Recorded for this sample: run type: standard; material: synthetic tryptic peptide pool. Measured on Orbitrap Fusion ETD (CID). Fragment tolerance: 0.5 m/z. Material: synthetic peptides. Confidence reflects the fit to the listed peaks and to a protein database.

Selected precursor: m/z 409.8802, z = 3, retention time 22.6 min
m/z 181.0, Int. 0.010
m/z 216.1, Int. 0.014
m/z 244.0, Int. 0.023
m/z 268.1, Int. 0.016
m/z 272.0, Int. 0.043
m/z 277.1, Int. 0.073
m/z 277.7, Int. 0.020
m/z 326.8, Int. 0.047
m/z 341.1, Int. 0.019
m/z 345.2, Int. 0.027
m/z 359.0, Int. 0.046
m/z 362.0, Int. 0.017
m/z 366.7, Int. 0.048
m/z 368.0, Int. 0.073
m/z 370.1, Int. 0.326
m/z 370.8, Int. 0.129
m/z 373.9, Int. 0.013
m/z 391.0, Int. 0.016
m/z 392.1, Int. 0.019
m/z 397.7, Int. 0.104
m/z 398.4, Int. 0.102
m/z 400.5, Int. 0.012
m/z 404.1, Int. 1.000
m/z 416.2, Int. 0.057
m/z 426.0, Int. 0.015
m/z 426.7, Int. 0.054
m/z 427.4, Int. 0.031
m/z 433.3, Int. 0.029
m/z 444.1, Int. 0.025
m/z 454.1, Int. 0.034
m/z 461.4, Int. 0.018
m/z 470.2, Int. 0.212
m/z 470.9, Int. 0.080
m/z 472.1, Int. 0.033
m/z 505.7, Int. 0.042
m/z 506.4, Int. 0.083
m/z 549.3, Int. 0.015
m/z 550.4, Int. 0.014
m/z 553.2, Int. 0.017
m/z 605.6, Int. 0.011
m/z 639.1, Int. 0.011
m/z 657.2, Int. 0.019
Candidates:
  QC[+57.0215]SLSVHAGIR (99%)
PTMs: carbamidomethylation on C2; Elemental formula: C50H86N18O16S; Calculated mass: 1226.6190 Da; Matched intensity: 66%; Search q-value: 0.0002; Observed mass: 1226.619 Da
Fragment matches: 272.0: b(2)-NH3 | 277.1: y(5)++ | 326.8: y(6)++ | 345.2: y(3) | 359.0: b(3)-NH3 | 370.1: y(7)++ | 397.7: b(7)-H2O++ | 404.1: p-H2O+++ | 416.2: y(4) | 426.7: y(8)++ | 470.2: y(9)++